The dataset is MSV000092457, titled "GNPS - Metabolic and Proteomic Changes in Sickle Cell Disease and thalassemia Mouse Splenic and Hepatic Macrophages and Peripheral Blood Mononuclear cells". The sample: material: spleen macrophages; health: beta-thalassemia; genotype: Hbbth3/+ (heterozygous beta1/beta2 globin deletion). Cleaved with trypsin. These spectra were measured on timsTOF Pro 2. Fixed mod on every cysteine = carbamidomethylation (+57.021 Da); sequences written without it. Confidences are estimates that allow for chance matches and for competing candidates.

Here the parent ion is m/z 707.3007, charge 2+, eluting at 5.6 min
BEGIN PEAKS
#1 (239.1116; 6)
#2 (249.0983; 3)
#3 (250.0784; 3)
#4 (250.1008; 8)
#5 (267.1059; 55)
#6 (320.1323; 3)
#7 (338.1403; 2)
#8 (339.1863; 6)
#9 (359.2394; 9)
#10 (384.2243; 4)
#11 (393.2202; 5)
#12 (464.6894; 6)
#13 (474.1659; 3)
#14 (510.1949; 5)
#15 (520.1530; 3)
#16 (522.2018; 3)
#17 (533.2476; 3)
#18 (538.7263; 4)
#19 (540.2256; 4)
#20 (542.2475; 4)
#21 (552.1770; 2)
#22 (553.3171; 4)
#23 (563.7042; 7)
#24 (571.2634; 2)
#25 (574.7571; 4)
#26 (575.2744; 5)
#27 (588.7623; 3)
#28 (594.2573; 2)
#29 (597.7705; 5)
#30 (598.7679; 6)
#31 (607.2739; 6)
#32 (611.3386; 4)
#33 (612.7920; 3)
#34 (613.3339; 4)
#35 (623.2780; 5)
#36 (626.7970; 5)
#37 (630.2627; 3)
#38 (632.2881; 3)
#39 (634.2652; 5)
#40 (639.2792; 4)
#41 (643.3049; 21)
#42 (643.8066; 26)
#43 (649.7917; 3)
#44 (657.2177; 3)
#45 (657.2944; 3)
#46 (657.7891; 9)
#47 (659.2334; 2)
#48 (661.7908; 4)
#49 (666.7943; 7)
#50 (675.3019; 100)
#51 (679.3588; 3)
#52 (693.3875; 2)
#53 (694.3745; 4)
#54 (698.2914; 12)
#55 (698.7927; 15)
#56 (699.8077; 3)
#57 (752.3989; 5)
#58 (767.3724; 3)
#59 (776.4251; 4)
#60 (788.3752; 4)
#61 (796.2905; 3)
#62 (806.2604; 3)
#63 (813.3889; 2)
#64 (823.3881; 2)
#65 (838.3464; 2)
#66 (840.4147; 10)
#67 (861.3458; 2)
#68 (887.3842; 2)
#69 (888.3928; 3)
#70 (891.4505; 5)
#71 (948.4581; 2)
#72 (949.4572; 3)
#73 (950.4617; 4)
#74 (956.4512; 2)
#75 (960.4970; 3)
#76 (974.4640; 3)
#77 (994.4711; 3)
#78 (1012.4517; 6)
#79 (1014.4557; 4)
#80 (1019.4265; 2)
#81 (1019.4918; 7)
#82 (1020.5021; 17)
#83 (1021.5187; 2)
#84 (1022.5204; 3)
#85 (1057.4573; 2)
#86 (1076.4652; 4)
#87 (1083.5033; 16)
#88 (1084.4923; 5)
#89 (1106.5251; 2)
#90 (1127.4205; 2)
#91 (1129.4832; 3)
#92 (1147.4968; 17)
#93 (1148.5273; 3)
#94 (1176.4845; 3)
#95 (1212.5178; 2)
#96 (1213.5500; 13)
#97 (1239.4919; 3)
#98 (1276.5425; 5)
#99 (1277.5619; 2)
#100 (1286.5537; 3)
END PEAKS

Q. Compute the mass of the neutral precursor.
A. First m/z − 1.00728, then × 2: 1412.587 Da.

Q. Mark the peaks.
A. y3+ at 359.2394 | y5+ at 553.3171 | y9+ at 1019.4265 | y10+ at 1076.4652 | y10++ at 538.7263 | y11+ at 1147.4968 | y12+ at 1276.5425 | b2+ at 267.1059 | b3+ at 338.1403 | b5+ at 510.1949 | b6+ at 657.2177 | b11++ at 563.7042 | b12+ at 1239.4919 | y8-CH4SO+ at 840.4147 | y8-NH3+ at 887.3842 | y11-CH4SO+ at 1083.5033 | y11-H2O+ at 1129.4832 | y12-NH3++ at 630.2627 | b2-H2O+ at 249.0983 | b3-H2O+ at 320.1323 | a2+ at 239.1116 | parent-CH4SO++ at 675.3019 | parent-H2O++ at 698.2914 | parent-NH3++ at 698.7927

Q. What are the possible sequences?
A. HEAGDM[+15.9949]M[+15.9949]GGHAIR
How sure: 99%

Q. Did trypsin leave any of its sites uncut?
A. Missed sites: 0.